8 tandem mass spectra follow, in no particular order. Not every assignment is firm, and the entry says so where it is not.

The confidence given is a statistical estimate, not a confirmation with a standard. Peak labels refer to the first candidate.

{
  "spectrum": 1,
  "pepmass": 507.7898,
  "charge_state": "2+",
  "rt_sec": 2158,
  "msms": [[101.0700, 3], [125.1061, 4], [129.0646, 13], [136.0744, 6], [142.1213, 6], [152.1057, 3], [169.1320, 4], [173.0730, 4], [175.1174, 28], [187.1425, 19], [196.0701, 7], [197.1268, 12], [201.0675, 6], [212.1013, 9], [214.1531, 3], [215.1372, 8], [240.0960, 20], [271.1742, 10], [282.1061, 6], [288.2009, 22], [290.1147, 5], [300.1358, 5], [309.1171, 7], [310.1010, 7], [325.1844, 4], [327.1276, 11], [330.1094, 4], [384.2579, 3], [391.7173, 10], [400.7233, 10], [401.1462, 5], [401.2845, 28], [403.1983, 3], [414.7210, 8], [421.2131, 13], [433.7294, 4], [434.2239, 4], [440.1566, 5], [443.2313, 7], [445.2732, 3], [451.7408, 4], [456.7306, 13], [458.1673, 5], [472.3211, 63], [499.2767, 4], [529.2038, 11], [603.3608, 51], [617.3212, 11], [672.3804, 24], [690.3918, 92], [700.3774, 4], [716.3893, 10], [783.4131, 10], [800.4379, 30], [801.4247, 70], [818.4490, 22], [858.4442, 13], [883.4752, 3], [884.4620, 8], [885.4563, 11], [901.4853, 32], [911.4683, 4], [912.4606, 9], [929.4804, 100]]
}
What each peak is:
m/z 175.1174: y1 +R
m/z 288.2009: y2 +I
m/z 401.2845: y3 +I
m/z 472.3211: y4 +A
m/z 603.3608: y5 +M
m/z 690.3918: y6 +S
m/z 818.4490: y7 +Q
m/z 901.4853: y8 +T[Dehydrated]
m/z 197.1268: b2 +LT[Dehydrated]
m/z 325.1844: b3 +Q
m/z 271.1742: y2-NH3
m/z 384.2579: y3-NH3
m/z 672.3804: y6-H2O
m/z 800.4379: y7-H2O
m/z 801.4247: y7-NH3
m/z 400.7233: y7-H2O++
m/z 883.4752: y8-H2O
m/z 884.4620: y8-NH3
m/z 169.1320: a2
m/z 499.2767: parent-NH3++
m/z 212.1013: internal T[Dehydrated]Q
m/z 290.1147: internal SMA
m/z 403.1983: internal SMAI
m/z 101.0700: imm(Q)
Assignment: LT[Dehydrated]QSMAIIR, tentative; alternatively LTQS[Dehydrated]MAIIR, speculative

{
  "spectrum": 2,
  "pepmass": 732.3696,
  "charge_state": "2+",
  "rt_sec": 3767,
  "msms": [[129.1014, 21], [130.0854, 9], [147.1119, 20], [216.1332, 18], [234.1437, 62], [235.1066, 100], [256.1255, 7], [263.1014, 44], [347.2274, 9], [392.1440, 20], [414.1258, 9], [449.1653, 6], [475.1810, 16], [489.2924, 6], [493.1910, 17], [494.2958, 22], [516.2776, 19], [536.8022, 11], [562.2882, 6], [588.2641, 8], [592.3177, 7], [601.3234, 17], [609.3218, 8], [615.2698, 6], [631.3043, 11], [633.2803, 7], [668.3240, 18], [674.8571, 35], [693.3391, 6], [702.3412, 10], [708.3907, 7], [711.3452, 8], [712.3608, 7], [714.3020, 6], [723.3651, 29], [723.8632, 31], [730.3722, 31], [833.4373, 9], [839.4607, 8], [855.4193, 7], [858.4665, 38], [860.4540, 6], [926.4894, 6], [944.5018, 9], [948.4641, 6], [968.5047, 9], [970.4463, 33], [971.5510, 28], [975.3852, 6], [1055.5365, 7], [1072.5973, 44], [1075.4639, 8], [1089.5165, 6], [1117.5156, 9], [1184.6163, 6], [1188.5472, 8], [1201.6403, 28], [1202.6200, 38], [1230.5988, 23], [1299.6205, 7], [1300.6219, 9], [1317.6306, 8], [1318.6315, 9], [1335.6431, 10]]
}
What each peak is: nothing assigned
Assignment: no peptide assigned

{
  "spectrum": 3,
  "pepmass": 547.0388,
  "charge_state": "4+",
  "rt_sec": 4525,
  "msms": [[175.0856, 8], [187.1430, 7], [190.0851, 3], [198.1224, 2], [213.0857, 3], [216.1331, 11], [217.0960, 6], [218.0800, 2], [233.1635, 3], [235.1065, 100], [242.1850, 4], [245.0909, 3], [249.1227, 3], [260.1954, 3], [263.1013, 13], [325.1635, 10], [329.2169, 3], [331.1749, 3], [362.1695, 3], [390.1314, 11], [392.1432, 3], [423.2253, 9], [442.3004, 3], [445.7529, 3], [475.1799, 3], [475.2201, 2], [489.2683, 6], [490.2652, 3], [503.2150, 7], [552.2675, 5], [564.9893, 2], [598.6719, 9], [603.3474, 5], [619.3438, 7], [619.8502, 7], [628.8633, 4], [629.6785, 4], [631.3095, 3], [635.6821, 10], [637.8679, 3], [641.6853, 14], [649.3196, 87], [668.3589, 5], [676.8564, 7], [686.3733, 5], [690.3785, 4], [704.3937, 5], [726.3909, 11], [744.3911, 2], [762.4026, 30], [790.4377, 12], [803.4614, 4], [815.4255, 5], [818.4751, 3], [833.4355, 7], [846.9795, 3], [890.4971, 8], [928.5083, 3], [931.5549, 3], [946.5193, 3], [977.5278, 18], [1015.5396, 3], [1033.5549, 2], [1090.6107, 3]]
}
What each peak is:
m/z 260.1954: y2 +LK
m/z 423.2253: y3 +M[Dioxidation]
m/z 552.2675: y4 +E
m/z 649.3196: y5 +P
m/z 325.1635: y5++
m/z 762.4026: y6 +L
m/z 890.4971: y7 +K
m/z 445.7529: y7++
m/z 977.5278: y8 +S
m/z 489.2683: y8++
m/z 1090.6107: y9 +L
m/z 619.3438: y10++ +F
m/z 676.8564: y11++ +D
m/z 726.3909: y12++ +V
m/z 790.4377: y13++ +K
m/z 846.9795: y14++ +L
m/z 564.9893: y14+++
m/z 598.6719: y15+++ +T
m/z 641.6853: y16+++ +E
m/z 263.1013: b2 +DF
m/z 392.1432: b3 +E
m/z 833.4355: b7
m/z 242.1850: y2-H2O
m/z 631.3095: y5-H2O
m/z 744.3911: y6-H2O
m/z 245.0909: b2-H2O
m/z 475.1799: b4-H2O
m/z 815.4255: b7-H2O
m/z 235.1065: a2
m/z 198.1224: internal SK-H2O
m/z 216.1331: internal SK
m/z 329.2169: internal LSK
m/z 362.1695: internal VDF
m/z 390.1314: internal PEM[Dioxidation]
m/z 442.3004: internal TLKV
m/z 490.2652: internal KVDF
m/z 503.2150: internal LPEM[Dioxidation]
m/z 619.8502: y10++ iso1
Assignment: DFETLKVDFLSKLPEM[Dioxidation]LK, good
Monoisotopic mass: 2184.1388 Da

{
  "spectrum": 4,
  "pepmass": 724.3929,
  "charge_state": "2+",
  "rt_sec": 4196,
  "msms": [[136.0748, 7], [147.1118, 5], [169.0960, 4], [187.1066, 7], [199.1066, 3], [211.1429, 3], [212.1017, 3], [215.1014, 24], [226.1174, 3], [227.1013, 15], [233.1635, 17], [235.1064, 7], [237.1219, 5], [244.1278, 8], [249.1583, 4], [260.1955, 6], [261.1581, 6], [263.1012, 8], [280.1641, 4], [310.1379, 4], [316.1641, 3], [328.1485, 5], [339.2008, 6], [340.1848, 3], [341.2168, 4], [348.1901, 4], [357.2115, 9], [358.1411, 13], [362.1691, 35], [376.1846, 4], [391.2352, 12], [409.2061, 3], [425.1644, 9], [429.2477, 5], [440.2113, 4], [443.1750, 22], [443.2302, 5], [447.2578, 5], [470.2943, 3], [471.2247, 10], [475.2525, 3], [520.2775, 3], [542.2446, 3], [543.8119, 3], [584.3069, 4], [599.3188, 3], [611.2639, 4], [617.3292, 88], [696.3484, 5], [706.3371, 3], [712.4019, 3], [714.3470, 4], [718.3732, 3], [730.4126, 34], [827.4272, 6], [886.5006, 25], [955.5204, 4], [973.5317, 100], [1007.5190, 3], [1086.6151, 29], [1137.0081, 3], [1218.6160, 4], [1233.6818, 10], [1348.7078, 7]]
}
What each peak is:
m/z 147.1118: y1 +K
m/z 260.1955: y2 +L
m/z 391.2352: y3 +M
m/z 520.2775: y4 +E
m/z 617.3292: y5 +P
m/z 730.4126: y6 +L
m/z 886.5006: y7 +K[Formyl]
m/z 973.5317: y8 +S
m/z 1086.6151: y9 +L
m/z 543.8119: y9++
m/z 1233.6818: y10 +F
m/z 1348.7078: y11 +D
m/z 215.1014: b2 +VD
m/z 362.1691: b3 +F
m/z 475.2525: b4 +L
m/z 718.3732: b6 +SK[Formyl]
m/z 599.3188: y5-H2O
m/z 712.4019: y6-H2O
m/z 955.5204: y8-H2O
m/z 187.1066: a2
m/z 447.2578: a4
m/z 199.1066: internal PE-CO
m/z 211.1429: internal LP
m/z 226.1174: internal SK[Formyl]-H2O
m/z 227.1013: internal PE
m/z 233.1635: internal FL-CO
m/z 235.1064: internal DF-CO
m/z 244.1278: internal SK[Formyl]
m/z 261.1581: internal FL
m/z 263.1012: internal DF
m/z 339.2008: internal LSK[Formyl]-H2O
m/z 340.1848: internal LPE
m/z 348.1901: internal FLS
m/z 357.2115: internal LSK[Formyl]
m/z 358.1411: internal PEM
m/z 376.1846: internal DFL
m/z 470.2943: internal LSK[Formyl]L
m/z 471.2247: internal LPEM
Assignment: VDFLSK[Formyl]LPEMLK, good
Monoisotopic mass: 1446.7792 Da

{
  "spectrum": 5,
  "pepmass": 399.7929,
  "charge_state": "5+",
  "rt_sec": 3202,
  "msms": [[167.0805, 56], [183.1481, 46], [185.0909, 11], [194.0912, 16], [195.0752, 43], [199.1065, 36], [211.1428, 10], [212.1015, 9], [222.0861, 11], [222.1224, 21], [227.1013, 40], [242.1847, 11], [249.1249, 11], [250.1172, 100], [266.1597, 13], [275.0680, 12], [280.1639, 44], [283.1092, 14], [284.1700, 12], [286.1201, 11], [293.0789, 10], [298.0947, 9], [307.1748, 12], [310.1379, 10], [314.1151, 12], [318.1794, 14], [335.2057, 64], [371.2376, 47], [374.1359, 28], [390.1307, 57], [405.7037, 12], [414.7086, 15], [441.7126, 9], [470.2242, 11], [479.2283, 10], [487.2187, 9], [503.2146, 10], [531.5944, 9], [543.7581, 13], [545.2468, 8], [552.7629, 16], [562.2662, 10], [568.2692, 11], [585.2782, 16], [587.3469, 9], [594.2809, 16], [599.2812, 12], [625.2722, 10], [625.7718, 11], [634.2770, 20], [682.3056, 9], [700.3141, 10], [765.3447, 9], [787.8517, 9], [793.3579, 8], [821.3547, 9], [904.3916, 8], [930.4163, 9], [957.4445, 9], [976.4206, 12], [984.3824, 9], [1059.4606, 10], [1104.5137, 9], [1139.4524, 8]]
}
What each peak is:
m/z 284.1700: y2 +HK
m/z 414.7086: y6++
m/z 957.4445: y7 +E
m/z 479.2283: y7++
m/z 1104.5137: y8 +F
m/z 552.7629: y8++
m/z 634.2770: y9++ +M[Dioxidation]
m/z 211.1428: b2 +LP
m/z 487.2187: b4 +EM[Oxidation]
m/z 266.1597: y2-H2O
m/z 405.7037: y6-H2O++
m/z 470.2242: y7-H2O++
m/z 543.7581: y8-H2O++
m/z 625.2722: y9-H2O++
m/z 183.1481: a2
m/z 625.7718: y9-H2O++ iso1
Assignment: LPEM[Oxidation]LKM[Dioxidation]FEDRLC[Carbamidomethyl]HK, good
Monoisotopic mass: 1993.9424 Da

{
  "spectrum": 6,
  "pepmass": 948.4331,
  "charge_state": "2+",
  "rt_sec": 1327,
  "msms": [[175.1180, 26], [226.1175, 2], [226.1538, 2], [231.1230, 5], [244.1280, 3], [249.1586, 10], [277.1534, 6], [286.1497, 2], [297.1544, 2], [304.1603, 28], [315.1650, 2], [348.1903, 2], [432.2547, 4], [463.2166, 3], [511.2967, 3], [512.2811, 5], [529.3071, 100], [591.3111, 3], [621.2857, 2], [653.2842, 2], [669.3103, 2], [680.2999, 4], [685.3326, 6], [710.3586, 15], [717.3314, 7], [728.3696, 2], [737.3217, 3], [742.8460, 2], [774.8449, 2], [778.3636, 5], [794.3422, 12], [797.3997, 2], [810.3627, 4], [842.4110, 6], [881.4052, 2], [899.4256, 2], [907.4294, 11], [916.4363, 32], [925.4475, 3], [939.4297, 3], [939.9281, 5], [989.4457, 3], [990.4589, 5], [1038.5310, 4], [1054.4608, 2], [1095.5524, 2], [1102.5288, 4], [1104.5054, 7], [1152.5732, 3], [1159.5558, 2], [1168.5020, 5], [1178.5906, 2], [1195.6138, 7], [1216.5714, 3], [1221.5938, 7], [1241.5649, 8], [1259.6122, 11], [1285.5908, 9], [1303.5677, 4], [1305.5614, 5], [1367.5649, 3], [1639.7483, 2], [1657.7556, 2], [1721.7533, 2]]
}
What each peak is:
m/z 175.1180: y1 +R
m/z 304.1603: y2 +E
m/z 432.2547: y3 +K
m/z 529.3071: y4 +P
m/z 680.2999: y5 +C[Trioxidation]
m/z 737.3217: y6 +G
m/z 794.3422: y7 +G
m/z 907.4294: y8 +L
m/z 1054.4608: y9 +M[Oxidation]
m/z 1168.5020: y10 +N
m/z 1305.5614: y11 +H
m/z 653.2842: y11++
m/z 717.3314: y12++ +K
m/z 774.8449: y13++ +D
m/z 810.3627: y14++ +A
m/z 277.1534: b2 +YI
m/z 348.1903: b3 +A
m/z 463.2166: b4 +D
m/z 591.3111: b5 +K
m/z 728.3696: b6 +H
m/z 842.4110: b7 +N
m/z 989.4457: b8 +M[Oxidation]
m/z 1102.5288: b9 +L
m/z 1159.5558: b10 +G
m/z 1216.5714: b11 +G
m/z 1367.5649: b12 +C[Trioxidation]
m/z 1721.7533: b15 +PKE
m/z 286.1497: y2-H2O
m/z 511.2967: y4-H2O
m/z 512.2811: y4-NH3
m/z 990.4589: y9-CH4SO
m/z 1104.5054: y10-CH4SO
m/z 1241.5649: y11-CH4SO
m/z 621.2857: y11-CH4SO++
m/z 685.3326: y12-CH4SO++
m/z 742.8460: y13-CH4SO++
m/z 778.3636: y14-CH4SO++
m/z 710.3586: b6-H2O
m/z 925.4475: b8-CH4SO
m/z 1038.5310: b9-CH4SO
m/z 1095.5524: b10-CH4SO
m/z 1152.5732: b11-CH4SO
m/z 1303.5677: b12-CH4SO
m/z 1657.7556: b15-CH4SO
m/z 249.1586: a2
m/z 916.4363: parent-CH4SO++
m/z 939.4297: parent-H2O++
m/z 939.9281: parent-NH3++
m/z 226.1538: internal PK
m/z 244.1280: internal DK
m/z 315.1650: internal ADK
Assignment: YIADKHNM[Oxidation]LGGC[Trioxidation]PKER, good
Monoisotopic mass: 1894.8666 Da

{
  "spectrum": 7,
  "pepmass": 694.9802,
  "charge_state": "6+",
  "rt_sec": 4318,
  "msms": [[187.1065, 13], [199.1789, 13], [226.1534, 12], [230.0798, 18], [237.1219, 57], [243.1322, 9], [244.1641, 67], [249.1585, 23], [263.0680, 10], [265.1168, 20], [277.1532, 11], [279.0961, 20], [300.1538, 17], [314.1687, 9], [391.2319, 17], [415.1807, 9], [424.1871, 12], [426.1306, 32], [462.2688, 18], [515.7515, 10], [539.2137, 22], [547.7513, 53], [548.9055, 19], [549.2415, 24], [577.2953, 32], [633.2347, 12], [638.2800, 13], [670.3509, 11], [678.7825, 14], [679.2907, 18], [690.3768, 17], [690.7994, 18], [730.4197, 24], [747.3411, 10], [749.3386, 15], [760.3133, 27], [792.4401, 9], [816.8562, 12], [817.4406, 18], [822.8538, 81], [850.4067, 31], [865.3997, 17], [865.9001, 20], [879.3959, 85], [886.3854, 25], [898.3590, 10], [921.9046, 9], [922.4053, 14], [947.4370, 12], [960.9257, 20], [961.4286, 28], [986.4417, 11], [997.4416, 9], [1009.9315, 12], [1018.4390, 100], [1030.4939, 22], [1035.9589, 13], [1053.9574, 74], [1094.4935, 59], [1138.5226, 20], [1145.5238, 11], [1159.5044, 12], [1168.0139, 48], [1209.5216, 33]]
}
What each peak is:
m/z 244.1641: y2 +PK
m/z 391.2319: y3 +F
m/z 462.2688: y4 +A
m/z 577.2953: y5 +D
m/z 690.3768: y6 +L
m/z 850.4067: y7 +C[Carbamidomethyl]
m/z 678.7825: y11++
m/z 760.3133: y12++ +Y
m/z 816.8562: y13++ +L
m/z 265.1168: b2 +TY
m/z 1138.5226: b10
m/z 749.3386: b13++ +PDF
m/z 822.8538: b14++ +M[Oxidation]
m/z 548.9055: b14+++
m/z 879.3959: b15++ +L
m/z 960.9257: b16++ +Y
m/z 1018.4390: b17++ +D
m/z 679.2907: b17+++
m/z 1053.9574: b18++ +A
m/z 1168.0139: b20++ +LD
m/z 226.1534: y2-H2O
m/z 1009.9315: b17-NH3++
m/z 1159.5044: b20-NH3++
m/z 237.1219: a2
m/z 249.1585: internal YL-CO
m/z 277.1532: internal YL
m/z 279.0961: internal YD
m/z 300.1538: internal DAL
m/z 314.1687: internal DVV
m/z 415.1807: internal DALD
m/z 424.1871: internal M[Oxidation]LY
m/z 539.2137: internal M[Oxidation]LYD
m/z 549.2415: b14+++ iso1
m/z 961.4286: b16++ iso1
Assignment: TYLNGDHVTHPDFM[Oxidation]LYDALDVVLYM[Dioxidation]DPMC[Carbamidomethyl]LDAFPK, good; alternatively TYLNGDHVTHPDFM[Oxidation]LYDALDVVLYMDPM[Dioxidation]C[Carbamidomethyl]LDAFPK, speculative
Monoisotopic mass: 4163.8665 Da

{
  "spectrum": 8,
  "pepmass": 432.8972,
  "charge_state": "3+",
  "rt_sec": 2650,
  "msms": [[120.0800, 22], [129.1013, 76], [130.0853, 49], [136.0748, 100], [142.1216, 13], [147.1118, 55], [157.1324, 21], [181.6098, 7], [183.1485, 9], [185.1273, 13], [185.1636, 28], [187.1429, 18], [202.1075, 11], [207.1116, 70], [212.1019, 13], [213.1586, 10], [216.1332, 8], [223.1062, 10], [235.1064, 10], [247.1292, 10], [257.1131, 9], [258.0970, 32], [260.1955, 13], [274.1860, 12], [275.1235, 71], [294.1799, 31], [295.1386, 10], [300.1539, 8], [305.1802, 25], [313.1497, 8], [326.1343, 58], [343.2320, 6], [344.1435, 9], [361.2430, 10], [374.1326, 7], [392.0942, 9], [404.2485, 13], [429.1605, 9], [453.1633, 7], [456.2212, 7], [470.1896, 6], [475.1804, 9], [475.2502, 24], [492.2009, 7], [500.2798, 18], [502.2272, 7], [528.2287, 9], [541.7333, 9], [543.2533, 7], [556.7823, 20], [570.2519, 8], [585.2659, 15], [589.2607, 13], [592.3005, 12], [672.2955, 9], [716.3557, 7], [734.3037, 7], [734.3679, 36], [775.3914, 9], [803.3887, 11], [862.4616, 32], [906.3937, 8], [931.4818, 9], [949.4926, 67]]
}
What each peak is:
m/z 147.1118: y1 +K
m/z 260.1955: y2 +L
m/z 361.2430: y3 +T
m/z 734.3679: y6 +D[Dehydrated]FE
m/z 862.4616: y7 +K
m/z 949.4926: y8 +S
m/z 475.2502: y8++
m/z 556.7823: y9++ +Y
m/z 592.3005: y10++ +A
m/z 185.1273: b2 +IA
m/z 129.1013: y1-H2O
m/z 130.0853: y1-NH3
m/z 343.2320: y3-H2O
m/z 716.3557: y6-H2O
m/z 931.4818: y8-H2O
m/z 157.1324: a2
m/z 295.1386: internal SKD[Dehydrated]-H2O
m/z 313.1497: internal SKD[Dehydrated]
m/z 374.1326: internal D[Dehydrated]FE
m/z 475.1804: internal D[Dehydrated]FET
m/z 502.2272: internal KD[Dehydrated]FE
m/z 120.0800: imm(F)
m/z 136.0748: imm(Y)
Assignment: IAYSKD[Dehydrated]FETLK, tentative; alternatively IAYSKDFE[Dehydrated]TLK, speculative; alternatively IAYSKDFET[Dehydrated]LK, speculative

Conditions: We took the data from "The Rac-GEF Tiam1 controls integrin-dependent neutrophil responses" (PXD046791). organism=Mus musculus. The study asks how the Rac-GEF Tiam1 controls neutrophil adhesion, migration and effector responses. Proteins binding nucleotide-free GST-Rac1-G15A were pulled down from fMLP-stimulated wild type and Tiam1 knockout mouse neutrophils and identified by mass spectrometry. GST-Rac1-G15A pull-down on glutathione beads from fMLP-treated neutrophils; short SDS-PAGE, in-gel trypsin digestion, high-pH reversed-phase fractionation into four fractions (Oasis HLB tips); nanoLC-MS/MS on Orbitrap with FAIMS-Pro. Sample details: material: neutrophils; treatment: fMLP; bait GST-Rac1-G15A; extract: GST-Rac1-G15A pull-down, high-pH reversed-phase fractions. Proteolytic enzyme: trypsin. Acquisition details: instrument Orbitrap Fusion Lumos, fragmentation HCD.